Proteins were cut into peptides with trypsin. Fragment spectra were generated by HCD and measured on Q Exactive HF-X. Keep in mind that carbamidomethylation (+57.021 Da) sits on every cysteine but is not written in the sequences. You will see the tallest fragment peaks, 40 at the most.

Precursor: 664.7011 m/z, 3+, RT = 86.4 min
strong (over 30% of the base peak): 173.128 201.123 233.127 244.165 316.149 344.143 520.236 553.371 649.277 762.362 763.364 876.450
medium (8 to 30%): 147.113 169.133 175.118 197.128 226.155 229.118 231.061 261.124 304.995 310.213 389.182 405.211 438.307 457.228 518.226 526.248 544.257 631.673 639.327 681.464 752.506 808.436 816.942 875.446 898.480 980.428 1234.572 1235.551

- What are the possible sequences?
  VPYQEFTDFLAKPVLPK
Certainty: 0.99

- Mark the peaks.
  {"147.113": "y1", "169.133": "a2", "197.128": "b2", "226.155": "y2-18", "244.165": "y2", "310.213": "internal PVL", "389.182": "internal PYQ", "438.307": "y4-18", "518.226": "internal PYQE", "553.371": "y5", "631.673": "y16^3", "681.464": "y6", "752.506": "y7", "808.436": "y14-17^2", "816.942": "y14^2", "898.480": "y15^2", "980.428": "b8"}